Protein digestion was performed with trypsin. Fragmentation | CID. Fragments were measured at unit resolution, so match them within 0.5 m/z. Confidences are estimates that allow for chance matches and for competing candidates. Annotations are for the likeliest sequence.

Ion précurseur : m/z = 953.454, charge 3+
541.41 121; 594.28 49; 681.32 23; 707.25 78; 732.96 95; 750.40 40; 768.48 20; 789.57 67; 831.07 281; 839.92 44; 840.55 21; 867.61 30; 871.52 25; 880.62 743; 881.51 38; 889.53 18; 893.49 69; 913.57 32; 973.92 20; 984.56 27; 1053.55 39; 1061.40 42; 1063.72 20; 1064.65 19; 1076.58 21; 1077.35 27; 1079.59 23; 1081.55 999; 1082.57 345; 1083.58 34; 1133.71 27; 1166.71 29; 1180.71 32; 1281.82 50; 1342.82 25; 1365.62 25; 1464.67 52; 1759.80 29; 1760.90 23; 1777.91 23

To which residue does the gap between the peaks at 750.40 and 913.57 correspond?
A difference of 163.17 is observed; it matches tyrosine (Y), residue mass 163.06.

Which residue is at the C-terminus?
Arginine, i.e. R.

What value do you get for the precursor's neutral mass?
Applying (m/z − 1.00728) × 3 yields 2857.340 Da.

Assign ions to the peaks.
750.40 y6, 913.57 y7, 984.56 y8, 1081.55 y9, 541.41 y9^2, 1180.71 y10, 1281.82 y11, 1076.58 y20^2, 594.28 b5, 707.25 b6, 893.49 b8, 1079.59 b10, 1166.71 b11, 1365.62 b13, 1464.67 b14, 732.96 b14^2, 789.57 b15^2, 839.92 b16^2, 1777.91 b17, 1342.82 b25^2, 831.07 b16-H2O^2, 880.62 b17-H2O^2, 1082.57 y9 iso1

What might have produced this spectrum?
DAEDYLGESVSQAVITVPAYFNDAQR
Conf.: 99%

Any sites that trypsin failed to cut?
No missed cleavages.

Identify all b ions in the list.
b5, b6, b8, b10, b11, b13, b14, b15, b16, b17 and b25.

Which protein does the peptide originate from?
Chaperone protein DnaK (dnaK, A0A1M5Z975, Butyrivibrio fibrisolvens), residues 102 to 127.